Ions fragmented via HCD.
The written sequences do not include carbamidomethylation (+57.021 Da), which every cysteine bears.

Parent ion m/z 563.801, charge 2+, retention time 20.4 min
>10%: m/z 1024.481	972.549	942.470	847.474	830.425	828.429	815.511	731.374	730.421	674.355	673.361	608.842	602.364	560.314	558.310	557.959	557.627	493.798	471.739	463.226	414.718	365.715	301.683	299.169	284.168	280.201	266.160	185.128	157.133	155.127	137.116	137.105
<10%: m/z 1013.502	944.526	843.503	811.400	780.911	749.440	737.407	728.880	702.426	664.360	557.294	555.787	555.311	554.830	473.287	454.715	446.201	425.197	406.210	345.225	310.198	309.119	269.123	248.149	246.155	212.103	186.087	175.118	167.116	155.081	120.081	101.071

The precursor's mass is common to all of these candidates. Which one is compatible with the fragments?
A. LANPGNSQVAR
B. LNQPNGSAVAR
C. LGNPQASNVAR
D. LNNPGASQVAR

(A)

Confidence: high
Annotation:
101.071 → imm. Q
155.081 → internal-PG
157.133 → a2
167.116 → b2-H2O
175.118 → y1
185.128 → b2
186.087 → internal-AN
212.103 → internal-NP
246.155 → y2
269.123 → internal-NPG
299.169 → b3
345.225 → y3
406.210 → y8-NH3^2
414.718 → y8^2
463.226 → y9-NH3^2
471.739 → y9^2
473.287 → y4
560.314 → y5
674.355 → y6
731.374 → y7
811.400 → y8-NH3
828.429 → y8
942.470 → y9
1013.502 → y10